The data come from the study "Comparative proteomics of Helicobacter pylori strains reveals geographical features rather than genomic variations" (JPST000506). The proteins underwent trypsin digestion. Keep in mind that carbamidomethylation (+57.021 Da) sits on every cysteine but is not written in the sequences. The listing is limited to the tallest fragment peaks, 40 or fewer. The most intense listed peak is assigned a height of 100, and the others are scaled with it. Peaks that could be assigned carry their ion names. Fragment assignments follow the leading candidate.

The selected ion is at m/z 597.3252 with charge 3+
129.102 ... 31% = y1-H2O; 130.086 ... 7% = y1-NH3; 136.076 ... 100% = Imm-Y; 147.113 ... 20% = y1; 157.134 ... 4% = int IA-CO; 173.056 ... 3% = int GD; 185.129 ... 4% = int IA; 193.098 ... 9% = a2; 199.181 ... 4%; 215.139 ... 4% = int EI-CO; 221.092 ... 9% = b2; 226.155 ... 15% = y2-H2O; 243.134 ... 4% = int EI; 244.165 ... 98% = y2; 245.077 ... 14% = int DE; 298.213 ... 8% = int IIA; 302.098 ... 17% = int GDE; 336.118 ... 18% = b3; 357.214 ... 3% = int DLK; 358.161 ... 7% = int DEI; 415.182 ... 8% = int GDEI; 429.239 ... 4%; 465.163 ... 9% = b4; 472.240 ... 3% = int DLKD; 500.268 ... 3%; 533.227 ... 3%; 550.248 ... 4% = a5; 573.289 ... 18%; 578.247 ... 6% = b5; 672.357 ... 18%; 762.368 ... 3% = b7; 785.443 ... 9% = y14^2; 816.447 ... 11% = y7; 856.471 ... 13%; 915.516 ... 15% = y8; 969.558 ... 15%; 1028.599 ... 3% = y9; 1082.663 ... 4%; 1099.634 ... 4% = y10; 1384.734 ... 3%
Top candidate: YGDEIIAIVTDLKDPK, secure
Modifications: none | Chemical formula: C81H132N18O27 | Bond coverage: 10 of 15 | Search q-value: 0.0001 | Precursor neutral mass: 1788.954 Da | Stretches of unproven order: Y1-G2, T10-D14